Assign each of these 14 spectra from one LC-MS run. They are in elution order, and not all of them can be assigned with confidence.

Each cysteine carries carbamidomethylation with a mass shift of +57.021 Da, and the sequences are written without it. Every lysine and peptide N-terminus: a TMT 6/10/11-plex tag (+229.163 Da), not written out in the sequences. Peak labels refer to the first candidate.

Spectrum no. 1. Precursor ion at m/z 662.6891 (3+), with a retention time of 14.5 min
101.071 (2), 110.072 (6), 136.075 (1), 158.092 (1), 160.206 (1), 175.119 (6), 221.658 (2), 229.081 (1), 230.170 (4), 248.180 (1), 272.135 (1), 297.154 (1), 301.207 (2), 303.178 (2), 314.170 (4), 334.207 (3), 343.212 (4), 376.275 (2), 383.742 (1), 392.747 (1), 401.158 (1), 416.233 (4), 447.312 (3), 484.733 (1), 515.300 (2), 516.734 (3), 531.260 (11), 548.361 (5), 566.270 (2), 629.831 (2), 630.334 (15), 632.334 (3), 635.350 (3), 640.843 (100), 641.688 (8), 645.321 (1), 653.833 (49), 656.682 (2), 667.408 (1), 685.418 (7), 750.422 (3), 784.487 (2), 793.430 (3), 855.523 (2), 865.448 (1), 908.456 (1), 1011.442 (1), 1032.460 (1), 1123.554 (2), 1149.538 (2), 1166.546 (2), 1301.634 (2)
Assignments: imm. Q 101.071, imm. H 110.072, tag ion 230.170, y4-H2O++ 334.207, y4++ 343.212, y1 376.275, y5-H2O++ 383.742, y5++ 392.747, y2 447.312, y3 548.361, precursor-H2O+++ 656.682, y4-H2O 667.408, y4 685.418, y5 784.487, y6 855.523, b8 1032.460, b11 1301.634
Peptide: DGSM[+15.9949]T[-18.0106]GQQVAVHTAK - 0.15; else D[-18.0106]GSM[+15.9949]TGQQVAVHTAK - 0.10; else DGS[-18.0106]M[+15.9949]TGQQVAVHTAK - 0.10
Too few site-determining ions to place the modification firmly.

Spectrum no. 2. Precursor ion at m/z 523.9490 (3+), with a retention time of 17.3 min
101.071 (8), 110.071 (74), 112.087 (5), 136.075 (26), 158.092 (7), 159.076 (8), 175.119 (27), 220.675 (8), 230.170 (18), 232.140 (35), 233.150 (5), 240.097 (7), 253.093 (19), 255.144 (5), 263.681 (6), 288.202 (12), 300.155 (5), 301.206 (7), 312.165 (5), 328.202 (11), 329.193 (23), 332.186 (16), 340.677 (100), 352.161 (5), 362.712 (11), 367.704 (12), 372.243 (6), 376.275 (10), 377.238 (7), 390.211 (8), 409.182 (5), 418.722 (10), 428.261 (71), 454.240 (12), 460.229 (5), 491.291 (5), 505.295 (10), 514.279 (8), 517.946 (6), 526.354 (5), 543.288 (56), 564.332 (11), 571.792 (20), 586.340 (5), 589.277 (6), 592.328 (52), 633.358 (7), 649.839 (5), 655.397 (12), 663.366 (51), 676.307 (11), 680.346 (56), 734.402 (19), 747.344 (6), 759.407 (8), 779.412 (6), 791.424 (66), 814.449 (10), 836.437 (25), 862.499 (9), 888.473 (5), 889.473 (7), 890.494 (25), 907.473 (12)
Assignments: imm. H 110.071, imm. R-NH3 112.087, imm. Y 136.075, y1-NH3 158.092, y1 175.119, tag ion 230.170, internal HD 253.093, y2-NH3 255.144, b1 301.206, y3-NH3 312.165, y3 329.193, y6++ 340.677, internal VHD 352.161, b2 372.243, y7++ 390.211, internal GVHD 409.182, y8++ 418.722, y4 428.261, y9++ 454.240, b9++ 514.279, precursor-H2O+++ 517.946, y5 543.288, a4 564.332, b10++ 571.792, b4 592.328, b12++ 649.839, b5 663.366, y6 680.346, b6 734.402, y7 779.412, b7 791.424, y8 836.437, a8 862.499, b8 890.494, y9 907.473
Peptide: AAGYAAGVHDVGPR - 0.99
Precursor error: -0.7 ppm
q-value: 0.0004
Specificity: one end was not made by the enzyme

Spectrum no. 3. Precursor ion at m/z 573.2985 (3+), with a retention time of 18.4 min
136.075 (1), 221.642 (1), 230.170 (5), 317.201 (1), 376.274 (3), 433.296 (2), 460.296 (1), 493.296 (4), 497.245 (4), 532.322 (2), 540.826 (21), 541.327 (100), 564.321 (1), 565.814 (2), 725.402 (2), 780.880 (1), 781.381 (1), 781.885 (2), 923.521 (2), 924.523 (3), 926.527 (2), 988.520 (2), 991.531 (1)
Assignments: imm. Y 136.075, tag ion 230.170, a1 317.201, y1 376.274, y2 433.296, b6++ 497.245, y4 725.402
Peptide: DVYRDDYQ[+0.9840]GK - 0.65

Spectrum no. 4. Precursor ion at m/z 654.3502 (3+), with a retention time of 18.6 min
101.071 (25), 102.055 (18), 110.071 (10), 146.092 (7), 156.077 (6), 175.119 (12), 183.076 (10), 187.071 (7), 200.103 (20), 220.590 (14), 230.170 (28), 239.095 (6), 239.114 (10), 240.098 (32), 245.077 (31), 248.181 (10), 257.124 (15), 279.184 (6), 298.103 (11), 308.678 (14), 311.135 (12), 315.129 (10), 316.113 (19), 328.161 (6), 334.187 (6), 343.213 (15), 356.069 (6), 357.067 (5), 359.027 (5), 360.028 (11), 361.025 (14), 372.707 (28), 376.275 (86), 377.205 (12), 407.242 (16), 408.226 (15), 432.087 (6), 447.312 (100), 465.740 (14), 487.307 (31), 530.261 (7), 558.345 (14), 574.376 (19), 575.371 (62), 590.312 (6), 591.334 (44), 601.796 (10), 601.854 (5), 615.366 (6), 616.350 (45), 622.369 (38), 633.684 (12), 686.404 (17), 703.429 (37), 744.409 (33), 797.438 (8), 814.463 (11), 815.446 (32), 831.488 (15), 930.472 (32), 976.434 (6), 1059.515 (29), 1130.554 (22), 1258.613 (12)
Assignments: imm. Q 101.071, imm. E 102.055, internal AD 187.071, internal QA 200.103, tag ion 230.170, internal DE 245.077, internal QQ 257.124, internal ADE-H2O 298.103, internal QAD 315.129, internal ADE 316.113, internal AQQ 328.161, y1 376.275, y2 447.312, b3 487.307, y3-NH3 558.345, y3 575.371, b4 616.350, y4-NH3 686.404, y4 703.429, b5 744.409, b6-H2O 797.438, y5-NH3 814.463, b6 815.446, y5 831.488, b7 930.472, b8 1059.515, b9 1130.554, b10 1258.613
Peptide: GSLQ[+0.9840]QADEAQQQAK - 0.95
Precursor error: +1.0 ppm
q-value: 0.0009

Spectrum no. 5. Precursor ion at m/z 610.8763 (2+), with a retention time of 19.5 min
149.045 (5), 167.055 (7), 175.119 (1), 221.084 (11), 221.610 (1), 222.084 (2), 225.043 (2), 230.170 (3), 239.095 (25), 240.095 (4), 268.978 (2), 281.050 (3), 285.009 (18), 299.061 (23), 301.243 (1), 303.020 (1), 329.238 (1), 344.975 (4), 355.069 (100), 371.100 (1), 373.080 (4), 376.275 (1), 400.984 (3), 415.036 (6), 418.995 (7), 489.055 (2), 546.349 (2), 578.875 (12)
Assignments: tag ion 230.170, a1 301.243, b1 329.238, y1 376.275, precursor-CH4SO++ 578.875
Peptide: VAVQM[+15.9949]AK - 0.30

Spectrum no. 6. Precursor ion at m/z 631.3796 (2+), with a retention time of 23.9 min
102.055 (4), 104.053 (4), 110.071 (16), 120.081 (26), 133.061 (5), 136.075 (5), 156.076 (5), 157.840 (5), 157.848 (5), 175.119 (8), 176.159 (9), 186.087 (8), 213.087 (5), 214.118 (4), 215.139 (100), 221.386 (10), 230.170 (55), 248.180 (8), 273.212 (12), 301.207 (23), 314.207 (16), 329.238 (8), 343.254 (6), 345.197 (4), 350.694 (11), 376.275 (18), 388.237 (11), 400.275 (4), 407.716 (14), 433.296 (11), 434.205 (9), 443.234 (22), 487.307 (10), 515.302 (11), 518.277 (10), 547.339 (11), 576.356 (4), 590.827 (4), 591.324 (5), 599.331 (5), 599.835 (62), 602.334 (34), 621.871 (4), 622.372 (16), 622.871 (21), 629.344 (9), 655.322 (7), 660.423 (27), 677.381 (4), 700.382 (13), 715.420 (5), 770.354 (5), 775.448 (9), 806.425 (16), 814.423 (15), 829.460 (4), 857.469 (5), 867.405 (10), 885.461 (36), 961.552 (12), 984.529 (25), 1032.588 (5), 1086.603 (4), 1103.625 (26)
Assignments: tag ion 230.170, a1 273.212, b1 301.207, y1 376.275, b2 388.237, y2 433.296, b3 487.307, y3 547.339, b4 602.334, precursor-H2O++ 622.372, precursor-NH3++ 622.871, y4 660.423, b5 715.420, y5 775.448, b6 829.460, y7 961.552
Peptide: ASVDLNGK - 0.99
Precursor error: +0.2 ppm
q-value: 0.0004
Organism: Oceanidesulfovibrio marinus

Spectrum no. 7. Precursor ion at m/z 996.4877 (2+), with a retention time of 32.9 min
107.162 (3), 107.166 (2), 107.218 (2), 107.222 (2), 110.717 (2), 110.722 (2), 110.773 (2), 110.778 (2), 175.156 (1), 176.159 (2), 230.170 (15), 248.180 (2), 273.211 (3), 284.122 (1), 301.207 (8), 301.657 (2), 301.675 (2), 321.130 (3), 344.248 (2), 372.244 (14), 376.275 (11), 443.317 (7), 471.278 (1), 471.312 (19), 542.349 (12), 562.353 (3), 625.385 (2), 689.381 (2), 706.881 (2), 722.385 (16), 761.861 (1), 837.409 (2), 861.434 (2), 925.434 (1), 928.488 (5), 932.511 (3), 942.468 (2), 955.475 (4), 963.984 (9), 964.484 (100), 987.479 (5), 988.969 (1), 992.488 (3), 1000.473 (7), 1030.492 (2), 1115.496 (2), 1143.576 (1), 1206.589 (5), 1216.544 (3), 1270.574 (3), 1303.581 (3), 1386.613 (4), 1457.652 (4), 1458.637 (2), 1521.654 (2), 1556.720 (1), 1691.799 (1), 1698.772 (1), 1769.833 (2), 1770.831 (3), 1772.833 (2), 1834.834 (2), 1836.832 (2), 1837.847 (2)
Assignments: tag ion 230.170, a1 273.211, b1 301.207, a2 344.248, b2 372.244, y1 376.275, a3 443.317, b3 471.312, b4 542.349, y2 562.353, b5-CH4SO 625.385, b5 689.381, y3 722.385, y4 837.409, b8-CH4SO 928.488, precursor-CH4SO++ 964.484, precursor-H2O++ 987.479, b8 992.488, y5 1000.473, y6 1115.496, b10-CH4SO 1206.589, y7 1216.544, b10 1270.574, y8 1303.581, y9-CH4SO 1386.613, y10-CH4SO 1457.652, y10 1521.654, y11-CH4SO 1556.720
Peptide: AAVAM[+15.9949]STDYDCWK - 0.99
Precursor error: +3.7 ppm
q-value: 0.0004
Specificity: one end was not made by the enzyme

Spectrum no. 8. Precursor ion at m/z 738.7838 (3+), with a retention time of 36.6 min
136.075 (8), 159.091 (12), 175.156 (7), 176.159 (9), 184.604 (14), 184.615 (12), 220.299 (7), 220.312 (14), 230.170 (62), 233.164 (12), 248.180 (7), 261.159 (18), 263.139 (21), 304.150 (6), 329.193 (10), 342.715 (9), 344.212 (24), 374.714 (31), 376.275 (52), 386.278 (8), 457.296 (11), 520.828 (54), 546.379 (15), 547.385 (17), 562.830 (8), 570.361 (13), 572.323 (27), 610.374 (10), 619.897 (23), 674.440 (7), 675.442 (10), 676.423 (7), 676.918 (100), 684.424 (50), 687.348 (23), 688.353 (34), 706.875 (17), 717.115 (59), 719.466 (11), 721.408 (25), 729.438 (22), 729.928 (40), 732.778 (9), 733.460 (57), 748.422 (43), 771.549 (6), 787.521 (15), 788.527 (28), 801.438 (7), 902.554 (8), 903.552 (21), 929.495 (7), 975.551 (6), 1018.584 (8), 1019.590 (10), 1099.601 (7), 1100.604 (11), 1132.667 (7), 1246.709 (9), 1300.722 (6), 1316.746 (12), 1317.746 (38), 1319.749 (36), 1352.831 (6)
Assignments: tag ion 230.170, y5-CH4SO++ 342.715, y5++ 374.714, y1 376.275, b3++ 386.278, b6++ 520.828, b7++ 570.361, b8++ 619.897, b9++ 676.918, y5-CH4SO 684.424, precursor-CH4SO+++ 717.115, precursor-NH3+++ 732.778, b10++ 733.460, y5 748.422, b3 771.549, y7 975.551, b9 1352.831
Peptide: ALKPGDVVNIPAGM[+15.9949]K via the M+1 peak - 0.98
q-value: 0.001

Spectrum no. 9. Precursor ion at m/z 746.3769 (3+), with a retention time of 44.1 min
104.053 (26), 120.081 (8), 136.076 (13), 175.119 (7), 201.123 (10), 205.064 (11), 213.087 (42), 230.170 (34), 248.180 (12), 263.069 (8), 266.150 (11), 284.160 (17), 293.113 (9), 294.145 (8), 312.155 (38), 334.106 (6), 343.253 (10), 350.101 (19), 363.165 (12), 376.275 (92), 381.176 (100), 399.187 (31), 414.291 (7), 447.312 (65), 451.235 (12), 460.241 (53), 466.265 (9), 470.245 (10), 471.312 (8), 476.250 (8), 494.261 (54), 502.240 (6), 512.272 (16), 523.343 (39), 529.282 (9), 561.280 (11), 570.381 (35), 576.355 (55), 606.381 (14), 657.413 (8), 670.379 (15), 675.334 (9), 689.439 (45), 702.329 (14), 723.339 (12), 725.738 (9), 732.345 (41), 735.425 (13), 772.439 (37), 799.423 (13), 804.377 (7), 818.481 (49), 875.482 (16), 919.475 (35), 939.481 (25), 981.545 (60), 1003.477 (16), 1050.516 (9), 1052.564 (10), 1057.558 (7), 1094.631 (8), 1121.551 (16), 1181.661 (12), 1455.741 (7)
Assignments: imm. M 104.053, imm. F 120.081, tag ion 230.170, b1 343.253, internal SDM[+15.9949] 350.101, y1 376.275, b2 414.291, b3 471.312, y6++ 502.240, y2 523.343, b4 570.381, b5 657.413, b6 772.439, b7 919.475, y6 1003.477, b8 1050.516, b9-CH4SO 1057.558, b9 1121.551
Peptide: IAGVSDM[+15.9949]MALGM[+31.9898]EMFK - 0.55; else IAGVSDM[+15.9949]MALGMEM[+31.9898]FK - 0.30
Too few site-determining ions to place the modification firmly.
Organism: Oceanidesulfovibrio marinus

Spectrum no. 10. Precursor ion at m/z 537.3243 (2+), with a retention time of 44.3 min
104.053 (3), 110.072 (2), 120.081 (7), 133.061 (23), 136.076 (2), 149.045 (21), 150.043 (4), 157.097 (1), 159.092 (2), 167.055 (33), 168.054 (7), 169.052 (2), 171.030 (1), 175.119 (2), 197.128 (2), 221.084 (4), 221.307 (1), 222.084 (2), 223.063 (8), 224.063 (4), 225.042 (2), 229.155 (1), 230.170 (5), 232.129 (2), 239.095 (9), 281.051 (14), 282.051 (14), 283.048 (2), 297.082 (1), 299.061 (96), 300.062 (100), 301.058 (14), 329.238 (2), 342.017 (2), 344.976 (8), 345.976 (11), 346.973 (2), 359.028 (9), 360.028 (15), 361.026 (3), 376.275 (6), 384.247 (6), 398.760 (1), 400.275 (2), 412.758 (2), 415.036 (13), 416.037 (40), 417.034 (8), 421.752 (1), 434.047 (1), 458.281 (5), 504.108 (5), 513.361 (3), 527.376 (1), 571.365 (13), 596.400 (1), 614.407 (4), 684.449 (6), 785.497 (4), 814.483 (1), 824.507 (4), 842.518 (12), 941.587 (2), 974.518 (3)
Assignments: y1 133.061, tag ion 230.170, y2 232.129, b1 329.238, b2 458.281, b3 571.365, b4 684.449, b5 785.497, b6-H2O 824.507, b6 842.518, b7 941.587
Peptide: VELLTGVN - 0.85
Precursor error: +0.9 ppm
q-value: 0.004
Specificity: one end was not made by the enzyme

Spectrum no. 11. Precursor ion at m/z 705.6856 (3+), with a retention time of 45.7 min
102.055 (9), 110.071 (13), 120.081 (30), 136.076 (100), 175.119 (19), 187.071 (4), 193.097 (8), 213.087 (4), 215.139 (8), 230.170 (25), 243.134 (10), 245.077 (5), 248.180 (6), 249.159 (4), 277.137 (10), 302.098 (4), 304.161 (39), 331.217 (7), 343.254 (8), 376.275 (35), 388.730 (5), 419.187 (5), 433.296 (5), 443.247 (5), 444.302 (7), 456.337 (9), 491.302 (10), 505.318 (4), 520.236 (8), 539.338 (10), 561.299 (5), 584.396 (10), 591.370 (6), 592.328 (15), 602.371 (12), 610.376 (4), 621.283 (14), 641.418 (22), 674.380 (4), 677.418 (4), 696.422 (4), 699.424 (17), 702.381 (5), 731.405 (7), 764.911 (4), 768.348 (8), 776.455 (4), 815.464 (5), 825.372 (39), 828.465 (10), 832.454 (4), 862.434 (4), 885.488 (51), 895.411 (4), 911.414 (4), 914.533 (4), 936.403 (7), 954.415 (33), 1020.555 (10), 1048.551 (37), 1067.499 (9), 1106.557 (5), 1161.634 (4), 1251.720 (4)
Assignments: imm. E 102.055, imm. F 120.081, imm. Y 136.076, y1 175.119, internal EG 187.071, internal IE-CO 215.139, tag ion 230.170, internal IE 243.134, internal DE 245.077, internal DEG 302.098, y2 304.161, b1 343.254, y3 419.187, b2 456.337, y4 520.236, b3 584.396, y5 621.283, b4 699.424, y6 768.348, y7 825.372, b5 828.465, b6 885.488, y8-H2O 936.403, y8 954.415, a7 1020.555, b7 1048.551, y9 1067.499, b8 1161.634
Peptide: ILQDEGYIEGFTTDER - 0.99
Precursor error: -1.0 ppm
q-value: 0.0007
Organism: Oceanidesulfovibrio marinus
Specificity: one end was not made by the enzyme

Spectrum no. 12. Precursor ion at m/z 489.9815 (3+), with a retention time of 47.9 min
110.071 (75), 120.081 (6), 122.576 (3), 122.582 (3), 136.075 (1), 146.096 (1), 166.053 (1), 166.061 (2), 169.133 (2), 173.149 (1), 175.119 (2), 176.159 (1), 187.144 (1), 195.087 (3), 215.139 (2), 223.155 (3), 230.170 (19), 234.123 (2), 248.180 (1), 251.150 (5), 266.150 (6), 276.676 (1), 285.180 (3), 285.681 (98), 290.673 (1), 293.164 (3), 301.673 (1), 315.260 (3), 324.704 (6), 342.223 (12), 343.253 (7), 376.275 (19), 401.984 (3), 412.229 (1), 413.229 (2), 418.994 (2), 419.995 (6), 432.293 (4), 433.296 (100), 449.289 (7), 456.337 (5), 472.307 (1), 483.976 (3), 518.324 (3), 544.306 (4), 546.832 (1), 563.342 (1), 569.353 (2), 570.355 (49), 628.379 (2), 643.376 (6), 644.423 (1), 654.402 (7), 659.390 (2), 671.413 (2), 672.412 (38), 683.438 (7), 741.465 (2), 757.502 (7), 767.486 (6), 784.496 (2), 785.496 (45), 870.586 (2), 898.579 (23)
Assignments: imm. H 110.071, internal TL-CO 187.144, internal HG 195.087, internal TL 215.139, internal LH-CO 223.155, tag ion 230.170, internal LH 251.150, y3++ 285.681, a1 315.260, y4++ 342.223, b1 343.253, y1 376.275, y2 433.296, y6++ 449.289, b2 456.337, precursor-H2O+++ 483.976, b7++ 518.324, b8++ 546.832, y8++ 563.342, y3 570.355, b4-H2O 654.402, b4 672.412, y4 683.438, a5 757.502, b5-H2O 767.486, b5 785.496, a6 870.586, b6 898.579
Peptide: ILDTLLHGK - 0.99
Precursor error: +0.0 ppm
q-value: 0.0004
Organism: Oceanidesulfovibrio marinus

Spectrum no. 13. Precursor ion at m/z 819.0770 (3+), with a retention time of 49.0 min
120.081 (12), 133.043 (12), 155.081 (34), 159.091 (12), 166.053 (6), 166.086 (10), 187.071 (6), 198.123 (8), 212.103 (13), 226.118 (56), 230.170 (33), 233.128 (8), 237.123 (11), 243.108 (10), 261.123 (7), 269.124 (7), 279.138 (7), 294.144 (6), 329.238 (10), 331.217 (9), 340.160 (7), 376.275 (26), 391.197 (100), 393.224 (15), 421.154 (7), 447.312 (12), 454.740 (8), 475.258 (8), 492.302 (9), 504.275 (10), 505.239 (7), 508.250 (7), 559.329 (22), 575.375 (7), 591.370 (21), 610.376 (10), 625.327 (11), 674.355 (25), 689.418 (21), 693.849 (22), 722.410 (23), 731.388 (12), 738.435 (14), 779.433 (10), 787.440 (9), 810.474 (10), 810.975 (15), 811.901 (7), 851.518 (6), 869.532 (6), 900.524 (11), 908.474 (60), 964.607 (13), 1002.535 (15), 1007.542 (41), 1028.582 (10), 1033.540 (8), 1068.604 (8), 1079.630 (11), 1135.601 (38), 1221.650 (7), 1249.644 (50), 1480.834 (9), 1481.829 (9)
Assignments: imm. F 120.081, imm. C(cam) 133.043, tag ion 230.170, b1 329.238, y3 393.224, y4 508.250, b3 575.375, b4 689.418, y9 1002.535, b7 1033.540
Peptide: VFVNPSCPYCPGQVLN[+0.9840]AFR - 0.75

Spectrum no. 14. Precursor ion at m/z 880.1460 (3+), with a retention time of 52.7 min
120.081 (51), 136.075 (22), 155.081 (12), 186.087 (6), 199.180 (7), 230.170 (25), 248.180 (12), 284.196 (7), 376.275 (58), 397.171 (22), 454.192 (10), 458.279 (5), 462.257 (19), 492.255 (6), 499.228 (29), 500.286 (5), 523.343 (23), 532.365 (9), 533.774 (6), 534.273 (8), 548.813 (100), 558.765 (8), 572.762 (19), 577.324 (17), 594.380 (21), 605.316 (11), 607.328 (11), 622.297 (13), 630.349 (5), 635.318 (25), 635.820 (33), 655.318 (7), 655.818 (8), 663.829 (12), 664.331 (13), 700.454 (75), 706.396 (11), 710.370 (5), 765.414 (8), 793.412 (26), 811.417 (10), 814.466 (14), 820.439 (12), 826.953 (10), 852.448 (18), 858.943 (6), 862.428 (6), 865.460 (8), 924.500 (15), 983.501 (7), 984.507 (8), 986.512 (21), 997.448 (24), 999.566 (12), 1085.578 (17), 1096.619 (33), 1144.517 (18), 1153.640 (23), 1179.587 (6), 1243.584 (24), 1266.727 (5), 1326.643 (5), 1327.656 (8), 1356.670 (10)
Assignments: imm. F 120.081, imm. Y 136.075, tag ion 230.170, internal GLI 284.196, y1 376.275, y2 523.343, y3 594.380, b3 607.328, b4 706.396, y5 814.466, b5 820.439, b6 983.501, b6 iso1 984.507, y7 986.512, y8 1085.578, b10 1326.643, b10 iso1 1327.656
Peptide: DYVVNYTNAGLIVGDGYAFK via the M+1 peak - 0.90
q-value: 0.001
Organism: Oceanidesulfovibrio marinus

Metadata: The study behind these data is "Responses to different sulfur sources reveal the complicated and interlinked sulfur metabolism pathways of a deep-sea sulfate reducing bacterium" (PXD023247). Sample organism: Oceanidesulfovibrio marinus. A sulfate-reducing bacterium isolated from deep-sea cold seep sediment was grown in sulfate-reducing medium with different added sulfur sources (sulfate, thiosulfate, sulfite, sulfide) or incubated in situ at a cold seep versus the laboratory, and its proteome was compared by TMT-labelled quantitative proteomics. The runs are high-pH reverse-phase fractions of a pooled TMT-labelled peptide mixture. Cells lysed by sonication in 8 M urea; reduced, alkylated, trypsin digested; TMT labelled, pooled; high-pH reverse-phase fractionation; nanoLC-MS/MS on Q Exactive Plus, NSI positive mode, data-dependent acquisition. The sample: run type: fraction series; strain: CS1; material: cells. Protein cleavage by trypsin. The mass spectrometer used was Q Exactive Plus, with HCD as the fragmentation method.